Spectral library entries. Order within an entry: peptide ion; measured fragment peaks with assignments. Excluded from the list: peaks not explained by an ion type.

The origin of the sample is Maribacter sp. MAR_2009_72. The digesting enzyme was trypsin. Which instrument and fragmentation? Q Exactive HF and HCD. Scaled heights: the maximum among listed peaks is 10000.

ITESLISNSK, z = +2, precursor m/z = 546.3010
  84.045 ... 227 [Imm-E-H2O]
  84.081 ... 547 [Imm-K-NH3]
  86.097 ... 10000 [Imm-L/I]
  87.056 ... 180 [Imm-N]
  102.055 ... 671 [Imm-E]
  129.102 ... 782 [y1-H2O]
  130.086 ... 348 [y1-NH3]
  147.113 ... 435 [y1]
  173.129 ... 239 [int. SL-CO]
  187.144 ... 3779 [a2]
  197.128 ... 2085 [b2-H2O]
  201.124 ... 317 [int. SL]
  203.102 ... 374 [int. TE-CO]
  213.087 ... 220 [int. TE-H2O]
  215.139 ... 2362 [b2]
  217.082 ... 183 [int. ES]
  231.097 ... 765 [int. TE]
  234.144 ... 495 [y2]
  300.118 ... 357 [int. TES-H2O]
  318.129 ... 385 [int. TES]
  326.171 ... 623 [b3-H2O]
  331.160 ... 232 [y3-NH3]
  348.186 ... 701 [y3]
  413.204 ... 630 [b4-H2O]
  417.206 ... 197 [y4-H2O]
  418.190 ... 292 [y4-NH3]
  431.214 ... 269 [b4]
  435.219 ... 3022 [y4]
  480.752 ... 188 [y9-H2O++]
  548.305 ... 2325 [y5]
  661.390 ... 1046 [y6]
  748.418 ... 2666 [y7]
  859.444 ... 605 [y8-H2O]
  877.460 ... 2603 [y8]
  960.495 ... 305 [y9-H2O]
  978.509 ... 1680 [y9]
Reliability: 0.99

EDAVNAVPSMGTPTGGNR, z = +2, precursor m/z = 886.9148
  175.119 ... 270 [y1]
  186.086 ... 199 [int. NA]
  214.118 ... 144 [int. VN]
  245.076 ... 145 [b2]
  285.157 ... 691 [int. AVN]
  298.102 ... 145 [b3-H2O]
  316.114 ... 743 [b3]
  356.191 ... 364 [int. AVNA]
  387.188 ... 108 [a4]
  397.172 ... 310 [b4-H2O]
  415.180 ... 345 [b4]
  512.199 ... 278 [b5-NH3]
  529.225 ... 158 [b5]
  582.250 ... 801 [b6-H2O]
  583.233 ... 678 [b6-NH3]
  600.262 ... 966 [b6]
  601.309 ... 490 [y6]
  682.301 ... 129 [b7-NH3]
  699.325 ... 347 [b7]
  759.371 ... 546 [y8]
  890.412 ... 127 [y9]
  1056.483 ... 303 [y11-H2O]
  1057.470 ... 348 [y11-NH3]
  1074.498 ... 10000 [y11]
  1173.569 ... 1048 [y12]
  1244.599 ... 442 [y13]
  1358.644 ... 818 [y14]
Reliability: 0.99

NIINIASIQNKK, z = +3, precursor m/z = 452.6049
  101.071 ... 1565 [Imm-Q]
  129.102 ... 5049 [y1-H2O]
  130.086 ... 1555 [y1-NH3]
  147.113 ... 3008 [y1]
  200.139 ... 10000 [a2]
  228.134 ... 6631 [b2]
  341.217 ... 1121 [b3]
  394.733 ... 884 [y7++]
  500.284 ... 750 [y4-NH3]
  508.300 ... 1306 [y9++]
  517.311 ... 706 [y4]
  564.839 ... 836 [y10++]
  717.418 ... 2220 [y6]
  788.460 ... 3696 [y7]
  901.543 ... 1355 [y8]
  1015.581 ... 621 [y9]
Reliability: 0.99

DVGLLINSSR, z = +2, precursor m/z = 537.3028
  86.097 ... 10000 [Imm-L/I]
  87.056 ... 414 [Imm-N]
  88.039 ... 454 [a1]
  129.102 ... 3252 [int. VG-CO]
  143.118 ... 1289 [int. GL-CO]
  157.097 ... 444 [int. VG]
  171.113 ... 787 [int. GL]
  175.119 ... 1537 [y1]
  187.108 ... 9785 [a2]
  199.181 ... 912 [int. LL-CO]
  215.103 ... 3801 [b2]
  227.175 ... 467 [int. LL]
  245.127 ... 646 [y2-NH3]
  262.150 ... 709 [y2]
  272.124 ... 5708 [b3]
  284.197 ... 571 [int. GLL]
  349.182 ... 525 [y3]
  357.213 ... 947 [a4]
  385.208 ... 1543 [b4]
  463.226 ... 3284 [y4]
  576.310 ... 6289 [y5]
  689.395 ... 6797 [y6]
  802.478 ... 546 [y7]
  859.500 ... 5376 [y8]
Reliability: 0.99

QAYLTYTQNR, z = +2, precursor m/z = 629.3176
  101.071 ... 1499 [a1]
  136.076 ... 6646 [Imm-Y]
  172.108 ... 2529 [a2]
  175.118 ... 4209 [y1]
  182.092 ... 4391 [b2-H2O]
  183.077 ... 648 [b2-NH3]
  200.103 ... 2373 [b2]
  215.140 ... 810 [int. LT]
  235.109 ... 919 [int. AY]
  345.157 ... 1828 [b3-H2O]
  346.141 ... 1101 [b3-NH3]
  363.165 ... 2517 [b3]
  417.221 ... 1318 [y3]
  518.270 ... 3082 [y4]
  620.307 ... 5509 [prec-H2O++]
  681.330 ... 4900 [y5]
  782.377 ... 10000 [y6]
  895.457 ... 4836 [y7]
  1058.524 ... 5167 [y8]
  1129.568 ... 654 [y9]
Reliability: 0.99

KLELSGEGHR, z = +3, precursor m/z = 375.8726
  84.045 ... 2887 [Imm-E-H2O]
  84.081 ... 10000 [Imm-K-NH3]
  86.097 ... 3753 [Imm-L/I]
  101.107 ... 482 [a1]
  102.055 ... 2968 [Imm-E]
  110.071 ... 4565 [Imm-H]
  156.592 ... 574 [y2++]
  158.092 ... 1361 [y1-NH3]
  175.119 ... 4596 [y1]
  185.104 ... 1742 [y3++]
  240.619 ... 502 [y4-H2O++]
  312.179 ... 591 [y2]
  369.198 ... 1465 [y3]
  370.195 ... 556 [prec-NH3+++]
  371.227 ... 753 [b3]
  484.312 ... 596 [b4]
  498.239 ... 815 [y4]
  555.263 ... 2061 [y5]
  642.294 ... 1673 [y6]
  755.379 ... 873 [y7]
Reliability: 0.99